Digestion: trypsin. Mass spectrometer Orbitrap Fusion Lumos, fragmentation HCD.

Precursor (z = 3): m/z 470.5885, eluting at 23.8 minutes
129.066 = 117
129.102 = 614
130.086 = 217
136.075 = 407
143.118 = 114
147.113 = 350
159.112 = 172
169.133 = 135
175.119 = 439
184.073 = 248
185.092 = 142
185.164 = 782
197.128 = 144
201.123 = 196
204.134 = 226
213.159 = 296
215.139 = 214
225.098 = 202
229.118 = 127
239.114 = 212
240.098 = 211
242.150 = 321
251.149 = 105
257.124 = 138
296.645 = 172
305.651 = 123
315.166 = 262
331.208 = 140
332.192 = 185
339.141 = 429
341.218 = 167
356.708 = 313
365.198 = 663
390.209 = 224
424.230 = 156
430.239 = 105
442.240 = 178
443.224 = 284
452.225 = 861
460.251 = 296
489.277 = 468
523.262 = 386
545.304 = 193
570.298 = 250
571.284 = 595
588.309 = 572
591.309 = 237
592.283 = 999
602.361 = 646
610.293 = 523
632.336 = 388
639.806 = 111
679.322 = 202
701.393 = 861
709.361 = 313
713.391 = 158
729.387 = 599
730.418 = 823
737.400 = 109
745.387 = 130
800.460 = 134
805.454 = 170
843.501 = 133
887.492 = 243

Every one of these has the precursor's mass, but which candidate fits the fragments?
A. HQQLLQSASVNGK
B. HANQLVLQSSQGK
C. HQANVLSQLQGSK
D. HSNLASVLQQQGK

D

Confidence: firm, 99%
Fragment ions: 147.11 [y1] | 204.13 [y2] | 332.19 [y3] | 460.25 [y4] | 588.31 [y5] | 701.39 [y6] | 800.46 [y7] | 887.49 [y8] | 225.10 [b2] | 339.14 [b3] | 452.23 [b4] | 523.26 [b5] | 610.29 [b6] | 305.65 [b6^2] | 709.36 [b7] | 129.10 [y1-18] | 130.09 [y1-17] | 315.17 [y3-17] | 442.24 [y4-18] | 443.22 [y4-17] | 571.28 [y5-17] | 592.28 [b6-18] | 296.65 [b6-18^2] | 424.23 [a4] | 185.16 [VL-28 internal] | 213.16 [VL internal] | 242.15 [LQ internal] | 257.12 [QQ internal] | 341.22 [VLQ internal]